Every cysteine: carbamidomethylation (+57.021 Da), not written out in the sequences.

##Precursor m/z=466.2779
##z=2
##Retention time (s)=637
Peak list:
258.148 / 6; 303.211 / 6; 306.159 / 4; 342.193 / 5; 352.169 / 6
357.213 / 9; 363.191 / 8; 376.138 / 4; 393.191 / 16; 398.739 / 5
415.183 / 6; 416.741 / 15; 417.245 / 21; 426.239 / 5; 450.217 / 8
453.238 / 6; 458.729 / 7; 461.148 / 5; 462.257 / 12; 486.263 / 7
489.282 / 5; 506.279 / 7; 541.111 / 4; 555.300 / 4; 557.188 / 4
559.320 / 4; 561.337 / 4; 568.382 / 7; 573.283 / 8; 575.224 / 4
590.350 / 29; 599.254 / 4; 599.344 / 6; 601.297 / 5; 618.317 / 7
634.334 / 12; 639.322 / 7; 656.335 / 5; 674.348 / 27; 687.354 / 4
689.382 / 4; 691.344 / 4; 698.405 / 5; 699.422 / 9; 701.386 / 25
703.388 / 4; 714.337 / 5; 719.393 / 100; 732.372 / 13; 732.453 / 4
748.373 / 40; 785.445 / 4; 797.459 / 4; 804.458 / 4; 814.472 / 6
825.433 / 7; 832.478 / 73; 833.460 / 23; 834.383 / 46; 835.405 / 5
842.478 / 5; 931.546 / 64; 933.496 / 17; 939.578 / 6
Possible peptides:
1. VLEKVESK (fair, 65%)
2. VIEKVESK (speculative, 30%)
Leucine and isoleucine cannot be told apart here.
Fragment annotation, taking the likeliest candidate:
| m/z | ion |
|---|---|
| 719.393 | y6 |
| 832.478 | y7 |
| 931.546 | parent |
| 590.350 | y5 |
| 701.386 | y6-H2O |
| 416.741 | y7^2 |
| 462.257 | y4 |
| 357.213 | internal EKV |
| 363.191 | y3 |
| 814.472 | y7-H2O |
| 698.405 | b6 |
| 785.445 | b7 |

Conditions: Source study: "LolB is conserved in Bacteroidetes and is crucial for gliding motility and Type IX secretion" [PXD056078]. Material from Flavobacterium johnsoniae was analysed. The digest was prepared with trypsin. Measured on timsTOF Pro.